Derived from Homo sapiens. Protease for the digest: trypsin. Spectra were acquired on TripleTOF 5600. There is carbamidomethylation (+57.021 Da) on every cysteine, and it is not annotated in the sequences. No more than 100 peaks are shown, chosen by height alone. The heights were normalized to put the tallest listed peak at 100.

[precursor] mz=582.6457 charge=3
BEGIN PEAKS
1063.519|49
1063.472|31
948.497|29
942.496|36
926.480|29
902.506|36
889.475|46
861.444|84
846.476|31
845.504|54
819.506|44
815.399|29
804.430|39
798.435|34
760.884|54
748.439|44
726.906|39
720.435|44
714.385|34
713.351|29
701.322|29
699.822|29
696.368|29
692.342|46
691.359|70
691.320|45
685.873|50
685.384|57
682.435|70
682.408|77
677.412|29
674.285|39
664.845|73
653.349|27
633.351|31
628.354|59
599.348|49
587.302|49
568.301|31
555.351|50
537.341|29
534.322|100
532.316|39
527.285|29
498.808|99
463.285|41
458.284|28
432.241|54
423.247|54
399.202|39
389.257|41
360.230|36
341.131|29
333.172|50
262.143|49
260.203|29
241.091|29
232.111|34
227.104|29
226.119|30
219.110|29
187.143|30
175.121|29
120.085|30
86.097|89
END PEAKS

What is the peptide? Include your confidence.
TGLGLLQDSGLCVVADK - 99%

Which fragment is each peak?
- Imm-L/I, 86.097
- y2, 262.143
- y3, 333.172
- y4, 432.241
- b6-H2O, 537.341
- b6, 555.351
- y6, 691.359
- b8, 798.435
- y7, 804.430
- y8, 861.444
- b10, 942.496
- y9, 948.497
- y10, 1063.519

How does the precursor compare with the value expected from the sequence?
The deviation from the calculated m/z of 582.6416 is +7.1 ppm.

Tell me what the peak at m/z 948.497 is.
The ion y9 accounts for m/z 948.497: the last 9 residues (SGLCVVADK), charge 1+.